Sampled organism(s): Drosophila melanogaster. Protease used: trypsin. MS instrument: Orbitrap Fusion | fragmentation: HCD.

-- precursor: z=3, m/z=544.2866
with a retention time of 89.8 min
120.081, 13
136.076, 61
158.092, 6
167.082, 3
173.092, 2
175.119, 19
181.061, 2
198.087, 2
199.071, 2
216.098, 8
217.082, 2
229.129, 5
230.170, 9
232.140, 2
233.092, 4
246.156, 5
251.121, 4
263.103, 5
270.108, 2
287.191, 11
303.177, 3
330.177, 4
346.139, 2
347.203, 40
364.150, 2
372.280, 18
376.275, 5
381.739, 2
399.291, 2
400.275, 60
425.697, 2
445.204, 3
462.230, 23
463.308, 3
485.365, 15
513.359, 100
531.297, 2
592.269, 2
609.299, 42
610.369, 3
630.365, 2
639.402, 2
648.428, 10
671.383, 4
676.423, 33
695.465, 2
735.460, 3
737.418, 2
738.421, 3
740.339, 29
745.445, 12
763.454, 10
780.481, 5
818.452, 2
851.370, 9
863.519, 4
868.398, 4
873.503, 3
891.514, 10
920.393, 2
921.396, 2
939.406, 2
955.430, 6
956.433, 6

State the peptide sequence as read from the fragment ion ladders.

The 3+ precursor at m/z 544.2866 corresponds to a neutral mass of 1629.838 Da.

y ions, from the C-terminus, starting at water plus a proton (19.018):
y1 175.119: +156.101 = R
y2 246.156: +71.037 = A
y3 347.203: +101.047 = T
y4 462.230: +115.027 = D
y5 609.299: +147.069 = F
y6 740.339: +131.040 = M
y7 868.398: +128.059 = Q
y8 955.430: +87.032 = S
Spacing between the final y ion and MH+: 675.42 = a gap, not read here

b ions: N-terminus first, starting mass one proton (1.007):
b1 287.191: +286.184 = G with the terminal +229.16
b2 400.275: +113.084 = L/I
b3 513.359: +113.084 = L/I
b4 676.423: +163.064 = Y
b5 763.454: +87.031 = S
b6 891.514: +128.060 = Q

The matched sequence, (+229.16)-GLLYSQMFDTAR, has a theoretical mass of 1629.839 Da. These steps cannot tell L from I.

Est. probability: 0.99
Peak labels: 120.081: imm. F | 136.076: imm. Y | 158.092: y1-NH3 | 173.092: int. TA | 175.119: y1 | 198.087: int. SQ-H2O | 199.071: int. DT-H2O | 216.098: int. SQ | 217.082: int. DT | 229.129: y2-NH3 | 230.170: whole tag | 246.156: y2 | 263.103: int. FD | 287.191: b1 | 330.177: y3-NH3 | 346.139: int. FDT-H2O | 347.203: y3 | 364.150: int. FDT | 372.280: a2 | 400.275: b2 | 425.697: y7-H2O++ | 445.204: y4-NH3 | 462.230: y4 | 485.365: a3 | 513.359: b3 | 592.269: y5-NH3 | 609.299: y5 | 648.428: a4 | 676.423: b4 | 735.460: a5 | 740.339: y6 | 745.445: b5-H2O | 763.454: b5 | 851.370: y7-NH3 | 863.519: a6 | 868.398: y7 | 873.503: b6-H2O | 891.514: b6 | 955.430: y8 | 956.433: y8 isotope